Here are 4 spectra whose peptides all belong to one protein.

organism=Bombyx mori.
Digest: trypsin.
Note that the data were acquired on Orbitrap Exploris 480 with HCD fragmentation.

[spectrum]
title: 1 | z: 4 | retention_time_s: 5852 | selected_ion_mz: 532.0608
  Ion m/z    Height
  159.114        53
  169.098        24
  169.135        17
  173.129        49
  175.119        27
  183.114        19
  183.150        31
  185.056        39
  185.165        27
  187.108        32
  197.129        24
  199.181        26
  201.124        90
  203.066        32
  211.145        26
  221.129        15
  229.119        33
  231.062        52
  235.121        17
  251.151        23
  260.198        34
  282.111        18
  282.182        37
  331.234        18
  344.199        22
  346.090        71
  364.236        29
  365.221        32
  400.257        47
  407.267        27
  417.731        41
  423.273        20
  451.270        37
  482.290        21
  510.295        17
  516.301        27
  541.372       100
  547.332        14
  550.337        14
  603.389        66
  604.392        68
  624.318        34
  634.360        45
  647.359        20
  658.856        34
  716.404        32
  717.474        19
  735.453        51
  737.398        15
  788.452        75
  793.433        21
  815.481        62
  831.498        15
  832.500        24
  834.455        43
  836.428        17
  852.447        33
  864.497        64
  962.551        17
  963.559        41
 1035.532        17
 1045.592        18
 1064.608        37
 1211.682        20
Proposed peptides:
  VSLLHPPAVFTVEGHPLALK (99%)
Fragment assignments: 159.114 = a(2) | 169.098 = b(2)-H2O | 187.108 = b(2) | 260.198 = y(2) | 282.182 = b(3)-H2O | 331.234 = y(3) | 364.236 = LLH internal | 365.221 = PPAV internal | 451.270 = SLLH internal | 482.290 = y(9)++ | 541.372 = y(5) | 550.337 = b(5) | 735.453 = y(7) | 788.452 = y(15)++ | 815.481 = b(8) | 864.497 = y(8) | 963.559 = y(9) | 1064.608 = y(10) | 1211.682 = y(11)

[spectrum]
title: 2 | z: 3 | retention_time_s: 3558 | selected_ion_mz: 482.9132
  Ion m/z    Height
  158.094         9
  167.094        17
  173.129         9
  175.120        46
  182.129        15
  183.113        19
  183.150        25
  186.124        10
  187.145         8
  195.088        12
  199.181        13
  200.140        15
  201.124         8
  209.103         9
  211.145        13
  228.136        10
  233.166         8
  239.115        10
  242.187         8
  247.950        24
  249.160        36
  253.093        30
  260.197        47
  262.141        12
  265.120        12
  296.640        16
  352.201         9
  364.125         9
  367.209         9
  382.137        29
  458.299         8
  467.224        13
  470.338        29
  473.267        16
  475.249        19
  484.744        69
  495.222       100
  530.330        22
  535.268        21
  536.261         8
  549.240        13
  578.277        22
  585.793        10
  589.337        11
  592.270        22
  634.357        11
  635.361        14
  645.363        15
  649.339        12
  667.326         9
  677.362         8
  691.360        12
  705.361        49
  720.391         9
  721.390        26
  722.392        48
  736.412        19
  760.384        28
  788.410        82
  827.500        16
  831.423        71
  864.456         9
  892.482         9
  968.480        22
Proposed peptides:
  LYTTHADDLLER (99%)
Fragment assignments: 158.094 = y(1)-NH3 | 175.120 = y(1) | 249.160 = a(2) | 484.744 = y(8)++ | 530.330 = y(4) | 535.268 = y(9)++ | 585.793 = y(10)++ | 645.363 = y(5) | 667.326 = y(11)++ | 760.384 = y(6) | 831.423 = y(7) | 968.480 = y(8)
Another precursor seems to contribute: INVHGGAVSLGHPIGMSGAR (4+), giving 228.136 = b(2) | 578.277 = y(6) | 649.339 = b(7) | 691.360 = y(7) | 788.410 = y(8)

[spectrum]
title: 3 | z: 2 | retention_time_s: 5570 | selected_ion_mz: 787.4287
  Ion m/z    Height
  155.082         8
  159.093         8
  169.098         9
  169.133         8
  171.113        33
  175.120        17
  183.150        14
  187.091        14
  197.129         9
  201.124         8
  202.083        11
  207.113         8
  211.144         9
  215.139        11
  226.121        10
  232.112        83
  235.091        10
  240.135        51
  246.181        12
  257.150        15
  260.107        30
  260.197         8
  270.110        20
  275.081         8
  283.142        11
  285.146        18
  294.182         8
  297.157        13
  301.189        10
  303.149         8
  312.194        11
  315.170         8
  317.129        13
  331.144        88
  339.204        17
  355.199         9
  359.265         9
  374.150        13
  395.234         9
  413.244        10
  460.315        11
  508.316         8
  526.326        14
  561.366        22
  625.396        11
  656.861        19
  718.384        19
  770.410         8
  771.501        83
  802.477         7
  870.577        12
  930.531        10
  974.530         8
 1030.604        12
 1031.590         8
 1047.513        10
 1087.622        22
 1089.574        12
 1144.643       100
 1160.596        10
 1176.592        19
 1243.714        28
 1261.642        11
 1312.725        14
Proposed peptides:
  AVC[+57.0215]VGGC[+57.0215]VPITTLVK (99%)
Fragment assignments: 171.113 = b(2) | 246.181 = y(2) | 275.081 = GGC[+57.0215] internal | 294.182 = PIT-H2O internal | 303.149 = a(3) | 312.194 = PIT internal | 317.129 = C[+57.0215]VG internal | 331.144 = b(3) | 359.265 = y(3) | 374.150 = C[+57.0215]VGG internal | 413.244 = PITT internal | 460.315 = y(4) | 526.326 = PITTL internal | 561.366 = y(5) | 625.396 = PITTLV internal | 771.501 = y(7) | 870.577 = y(8) | 1030.604 = y(9) | 1087.622 = y(10) | 1144.643 = y(11) | 1243.714 = y(12)

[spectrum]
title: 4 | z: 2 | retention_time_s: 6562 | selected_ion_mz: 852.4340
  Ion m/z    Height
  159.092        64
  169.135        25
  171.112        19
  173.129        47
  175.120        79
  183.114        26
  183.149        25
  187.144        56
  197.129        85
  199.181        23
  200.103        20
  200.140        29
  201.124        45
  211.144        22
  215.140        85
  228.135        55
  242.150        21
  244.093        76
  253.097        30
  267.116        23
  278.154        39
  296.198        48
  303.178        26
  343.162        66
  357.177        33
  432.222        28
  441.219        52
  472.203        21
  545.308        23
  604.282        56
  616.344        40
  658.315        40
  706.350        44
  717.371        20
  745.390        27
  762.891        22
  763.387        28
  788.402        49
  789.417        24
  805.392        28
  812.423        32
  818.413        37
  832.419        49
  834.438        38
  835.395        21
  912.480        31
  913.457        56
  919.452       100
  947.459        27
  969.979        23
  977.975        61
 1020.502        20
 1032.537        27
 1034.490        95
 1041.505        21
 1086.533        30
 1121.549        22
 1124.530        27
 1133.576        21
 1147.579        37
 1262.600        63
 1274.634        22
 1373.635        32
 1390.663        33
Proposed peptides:
  LTVQDISETLYYMK (99%)
Fragment assignments: 187.144 = a(2) | 197.129 = b(2)-H2O | 215.140 = b(2) | 278.154 = y(2) | 296.198 = b(3)-H2O | 343.162 = VQD internal | 357.177 = QDI internal | 441.219 = y(3) | 604.282 = y(4) | 717.371 = y(5) | 818.413 = y(6) | 947.459 = y(7) | 1034.490 = y(8) | 1147.579 = y(9) | 1262.600 = y(10) | 1373.635 = y(11)-NH3 | 1390.663 = y(11)

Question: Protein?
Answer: Nuclear pore membrane glycoprotein 210 (A0A8R2R2V3).